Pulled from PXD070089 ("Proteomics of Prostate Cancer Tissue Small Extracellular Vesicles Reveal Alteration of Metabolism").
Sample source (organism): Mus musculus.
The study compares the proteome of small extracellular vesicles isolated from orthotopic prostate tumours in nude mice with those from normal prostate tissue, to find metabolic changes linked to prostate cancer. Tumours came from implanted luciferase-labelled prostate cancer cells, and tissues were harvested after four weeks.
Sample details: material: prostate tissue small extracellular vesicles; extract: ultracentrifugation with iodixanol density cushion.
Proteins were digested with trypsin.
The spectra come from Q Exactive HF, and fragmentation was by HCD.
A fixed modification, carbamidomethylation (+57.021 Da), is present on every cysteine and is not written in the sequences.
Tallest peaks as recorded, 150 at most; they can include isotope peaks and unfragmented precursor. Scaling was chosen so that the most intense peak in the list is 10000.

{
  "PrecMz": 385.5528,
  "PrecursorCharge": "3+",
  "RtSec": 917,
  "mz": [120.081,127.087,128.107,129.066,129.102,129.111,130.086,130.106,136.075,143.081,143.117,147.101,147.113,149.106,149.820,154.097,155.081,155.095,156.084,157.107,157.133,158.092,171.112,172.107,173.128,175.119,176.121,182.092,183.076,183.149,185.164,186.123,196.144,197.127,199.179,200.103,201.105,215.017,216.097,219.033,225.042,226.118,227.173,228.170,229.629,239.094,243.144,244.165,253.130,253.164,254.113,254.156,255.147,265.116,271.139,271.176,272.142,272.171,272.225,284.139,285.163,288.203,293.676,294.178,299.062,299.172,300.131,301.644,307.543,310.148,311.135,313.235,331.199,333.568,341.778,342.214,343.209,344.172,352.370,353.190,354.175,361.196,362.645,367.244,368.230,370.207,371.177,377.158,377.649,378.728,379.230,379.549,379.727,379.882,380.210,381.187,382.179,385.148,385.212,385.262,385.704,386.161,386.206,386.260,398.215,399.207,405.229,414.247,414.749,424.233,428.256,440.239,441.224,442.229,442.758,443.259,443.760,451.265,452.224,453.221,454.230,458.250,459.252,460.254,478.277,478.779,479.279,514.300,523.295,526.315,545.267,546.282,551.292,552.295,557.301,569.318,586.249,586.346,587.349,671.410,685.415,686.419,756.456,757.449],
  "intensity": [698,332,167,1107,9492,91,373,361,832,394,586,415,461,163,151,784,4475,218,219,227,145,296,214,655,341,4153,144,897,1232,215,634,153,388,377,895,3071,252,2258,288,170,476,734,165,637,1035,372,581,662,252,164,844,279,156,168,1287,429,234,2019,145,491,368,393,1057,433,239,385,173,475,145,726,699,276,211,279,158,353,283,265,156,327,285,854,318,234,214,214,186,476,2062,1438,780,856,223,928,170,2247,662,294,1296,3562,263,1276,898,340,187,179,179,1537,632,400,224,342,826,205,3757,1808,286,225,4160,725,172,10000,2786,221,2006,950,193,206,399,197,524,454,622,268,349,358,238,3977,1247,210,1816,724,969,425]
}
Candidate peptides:
#1 QAAGAAVKPWR (99%)
Modifications: none
Calculated monoisotopic mass: 1153.6356 Da
Precursor mass error: +0.8 ppm
Bonds covered: 9 of 10
Observed mass: 1153.637 Da
Stretches of unproven order: Q1-A2
Peaks accounted for: 458.250: y_3, 452.224: b_6-H2O, 175.119: y_1, 586.346: y_4, 442.758: y_8++, 200.103: b_2, 459.252: y_3 M+1, 381.187: b_5-H2O, 478.277: y_9++, 685.415: y_5, 443.259: y_8++ M+1, 414.247: y_7++, 378.728: y_6++, 271.139: b_3, 587.349: y_4 M+1, 183.076: b_2-NH3, 129.066: int. AG, 293.676: y_4++, 229.629: y_3++, 756.456: y_6, 478.779: y_9++ M+1, 379.882: prec-H2O+++ M+1, 182.092: b_2-H2O, 379.549: prec-H2O+++, 361.196: y_2, 254.113: b_3-NH3, 441.224: y_3-NH3, 379.230: y_6++ M+1, 310.148: b_4-H2O, 686.419: y_5 M+1, 311.135: b_4-NH3, 172.107: a_2, 228.170: int. VK, 414.749: y_7++ M+1, 551.292: b_7-H2O, 143.117: int. AV-CO, 243.144: a_3, 284.139: int. PW, 294.178: y_4++ M+1, 143.081: int. AA, 299.172: int. GAAV, 285.163: y_4-NH3++, 569.318: y_4-NH3, 440.239: y_3-H2O, 158.092: y_1-NH3, 443.760: y_8++ M+2, 343.209: y_5++, 552.295: b_7-H2O M+1, 344.172: y_2-NH3, 253.130: b_3-H2O, 201.105: b_2 M+1, 272.142: b_3 M+1, 157.107: y_1-H2O, 460.254: y_3 M+2, 171.112: int. AV, 442.229: y_3-NH3 M+1, 479.279: y_9++ M+2, 176.121: y_1 M+1